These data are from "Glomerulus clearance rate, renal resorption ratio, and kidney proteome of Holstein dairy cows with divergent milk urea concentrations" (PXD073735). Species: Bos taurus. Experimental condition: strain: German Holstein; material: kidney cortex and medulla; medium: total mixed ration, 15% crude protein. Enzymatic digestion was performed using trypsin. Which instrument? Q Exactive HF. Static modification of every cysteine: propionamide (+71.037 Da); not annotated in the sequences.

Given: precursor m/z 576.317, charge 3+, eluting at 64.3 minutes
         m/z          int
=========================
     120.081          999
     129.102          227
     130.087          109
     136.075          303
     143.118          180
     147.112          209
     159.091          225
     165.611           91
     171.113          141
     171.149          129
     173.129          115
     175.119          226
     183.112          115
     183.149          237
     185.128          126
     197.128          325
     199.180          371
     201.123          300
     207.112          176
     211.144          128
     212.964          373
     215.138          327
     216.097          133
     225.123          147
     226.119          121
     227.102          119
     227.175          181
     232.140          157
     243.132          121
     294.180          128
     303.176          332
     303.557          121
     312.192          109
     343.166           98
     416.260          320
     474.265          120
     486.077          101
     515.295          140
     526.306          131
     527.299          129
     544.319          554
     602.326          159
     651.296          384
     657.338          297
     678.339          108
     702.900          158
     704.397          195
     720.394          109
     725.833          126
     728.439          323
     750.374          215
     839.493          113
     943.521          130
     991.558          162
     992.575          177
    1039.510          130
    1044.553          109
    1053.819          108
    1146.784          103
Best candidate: EIEPITTSQALQIAGR
Estimated confidence: 99%
Alternatives: -
Molecular formula: C74H127N21O26
Cleavages seen: 8 of 15
Protein match: ATP-dependent RNA helicase SUPV3L1, mitochondrial (SUPV3L1, A0AAF6DLT1)
Residues: 456-471
Species: Bos taurus
Neutral mass: 1725.929 Da
Fragment annotation:
175.119: y1
215.138: a2
225.123: b2-H2O
232.140: y2
243.132: b2
294.180: internal PIT-H2O
303.176: y3
312.192: internal PIT
416.260: y4
544.319: y5
728.439: y7
943.521: y9